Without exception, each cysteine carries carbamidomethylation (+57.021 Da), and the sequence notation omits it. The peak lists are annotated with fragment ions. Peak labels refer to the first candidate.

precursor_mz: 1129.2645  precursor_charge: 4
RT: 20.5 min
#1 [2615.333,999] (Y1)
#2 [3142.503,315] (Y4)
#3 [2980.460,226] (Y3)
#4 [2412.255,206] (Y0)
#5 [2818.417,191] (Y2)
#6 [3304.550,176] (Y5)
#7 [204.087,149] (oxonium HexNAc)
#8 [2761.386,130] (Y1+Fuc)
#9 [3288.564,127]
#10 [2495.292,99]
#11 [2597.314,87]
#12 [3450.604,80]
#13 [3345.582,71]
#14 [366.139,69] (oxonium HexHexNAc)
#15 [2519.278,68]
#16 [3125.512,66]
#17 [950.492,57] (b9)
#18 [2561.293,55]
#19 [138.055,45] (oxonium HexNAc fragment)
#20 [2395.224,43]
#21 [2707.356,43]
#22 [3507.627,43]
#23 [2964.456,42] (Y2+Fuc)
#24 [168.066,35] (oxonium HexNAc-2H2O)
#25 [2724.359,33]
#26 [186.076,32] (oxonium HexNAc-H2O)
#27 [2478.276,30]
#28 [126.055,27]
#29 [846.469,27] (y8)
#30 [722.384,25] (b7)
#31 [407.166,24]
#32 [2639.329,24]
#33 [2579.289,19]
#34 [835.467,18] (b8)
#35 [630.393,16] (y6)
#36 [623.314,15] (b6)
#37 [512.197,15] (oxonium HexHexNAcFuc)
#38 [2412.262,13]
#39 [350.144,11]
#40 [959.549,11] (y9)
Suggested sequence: HGESVLVLDKCTNLSEGVLSVR with an N-glycan of about 2102 Da, composition not settled
P(correct): 90%
Measured neutral mass: 4513.029 Da

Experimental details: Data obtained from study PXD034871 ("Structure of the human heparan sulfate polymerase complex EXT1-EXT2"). Sample source (organism): Homo sapiens. Quality control of a purified recombinant human EXT1-EXT2 heparan sulfate polymerase complex, secreted from FreeStyle 293-F cells, before cryo-EM structure determination. A single proteomic run of the purified protein was made to confirm its composition. Conditions of this sample: strain: FreeStyle 293-F; material: purified recombinant protein complex (EXT1-EXT2); genotype: co-expression of N-terminally truncated EXT1 and EXT2 (His-tagged, secreted); extract: in-gel trypsin digest. Digestion protease: trypsin. Instrument: Q Exactive.